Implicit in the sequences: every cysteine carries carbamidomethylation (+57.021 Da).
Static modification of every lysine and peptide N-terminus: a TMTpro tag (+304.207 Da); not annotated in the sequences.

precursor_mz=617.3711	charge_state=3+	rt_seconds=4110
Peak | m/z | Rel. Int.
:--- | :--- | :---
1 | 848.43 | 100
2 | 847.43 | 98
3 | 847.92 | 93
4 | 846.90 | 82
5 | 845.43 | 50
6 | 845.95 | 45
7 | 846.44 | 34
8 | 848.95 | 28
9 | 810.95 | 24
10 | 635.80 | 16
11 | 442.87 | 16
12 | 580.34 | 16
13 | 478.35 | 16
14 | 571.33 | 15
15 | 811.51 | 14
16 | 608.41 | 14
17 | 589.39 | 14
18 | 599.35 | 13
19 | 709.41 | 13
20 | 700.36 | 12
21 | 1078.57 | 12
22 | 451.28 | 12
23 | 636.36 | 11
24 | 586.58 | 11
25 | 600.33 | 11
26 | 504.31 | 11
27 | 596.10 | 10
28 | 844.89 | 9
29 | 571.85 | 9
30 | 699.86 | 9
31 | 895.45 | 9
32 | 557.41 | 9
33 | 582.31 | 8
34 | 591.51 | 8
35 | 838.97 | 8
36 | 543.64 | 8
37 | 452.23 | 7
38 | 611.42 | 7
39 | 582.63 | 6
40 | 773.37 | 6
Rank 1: FKAWEEK (prob. 90%)
Molecular formula: C69[13C]21H139N13[15N]6O21; Calculated mass: 1849.0920 Da; Error: -0.3 ppm; Share of listed intensity explained: 14%; Bonds covered: 6 of 6; Order not fixed by the main ion series: none
Labelled peaks: b(2) 2+ 442.87 | y(1) 451.28 | b(3) 2+ 478.35 | b(4) 2+ 571.33 | y(2) 580.34 | prec-H2O 3+ 611.42 | b(5) 2+ 635.80 | y(6) 2+ 699.86 | y(3) 709.41 | y(4) 895.45

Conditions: The material is from Streptomyces formicae. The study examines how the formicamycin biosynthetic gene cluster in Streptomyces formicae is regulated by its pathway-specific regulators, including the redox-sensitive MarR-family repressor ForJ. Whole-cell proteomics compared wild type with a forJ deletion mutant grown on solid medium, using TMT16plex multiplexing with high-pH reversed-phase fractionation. The proteins were cleaved with trypsin. Tandem mass spectra were obtained on Orbitrap Eclipse by means of CID fragmentation. Fragments were measured at unit resolution, so match them within 0.5 m/z.